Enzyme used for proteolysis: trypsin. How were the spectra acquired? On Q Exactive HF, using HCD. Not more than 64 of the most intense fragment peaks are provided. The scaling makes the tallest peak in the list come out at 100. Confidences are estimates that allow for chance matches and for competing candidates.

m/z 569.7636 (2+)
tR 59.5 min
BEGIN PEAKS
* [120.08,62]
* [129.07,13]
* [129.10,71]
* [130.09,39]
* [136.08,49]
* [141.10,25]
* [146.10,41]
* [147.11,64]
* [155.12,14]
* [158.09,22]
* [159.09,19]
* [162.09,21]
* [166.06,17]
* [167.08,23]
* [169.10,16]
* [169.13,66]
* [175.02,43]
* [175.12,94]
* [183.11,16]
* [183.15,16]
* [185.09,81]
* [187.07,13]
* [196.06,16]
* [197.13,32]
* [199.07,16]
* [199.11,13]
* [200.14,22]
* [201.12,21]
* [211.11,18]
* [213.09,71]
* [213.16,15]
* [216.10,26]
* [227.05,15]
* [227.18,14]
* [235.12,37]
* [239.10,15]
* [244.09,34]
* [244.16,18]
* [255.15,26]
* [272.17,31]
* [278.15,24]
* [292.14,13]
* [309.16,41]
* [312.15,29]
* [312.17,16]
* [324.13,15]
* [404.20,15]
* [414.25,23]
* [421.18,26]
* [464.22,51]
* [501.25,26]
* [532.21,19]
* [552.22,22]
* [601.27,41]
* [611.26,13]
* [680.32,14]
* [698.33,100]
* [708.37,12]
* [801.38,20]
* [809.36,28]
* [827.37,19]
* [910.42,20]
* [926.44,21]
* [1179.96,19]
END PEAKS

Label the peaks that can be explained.
y1: 147.11
y2: 278.15
y4: 464.22
y5: 601.27
y6: 698.33
y7: 827.37
y8: 926.44
b2: 213.09
b3: 312.15
y1-18: 129.10
y1-17: 130.09
y6-18: 680.32
y7-18: 809.36
a2: 185.09
int. PHG: 292.14
int. HGE: 324.13
int. EPHG: 421.18
int. PHGEM: 552.22

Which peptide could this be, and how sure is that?
DPVEPHGEMK, firm, 99%

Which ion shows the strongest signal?
Identity of m/z 698.33: y6 - the last 6 residues (PHGEMK), charge 1+.

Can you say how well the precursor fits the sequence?
The theoretical m/z is 569.7635, which gives an error of +0.2 ppm.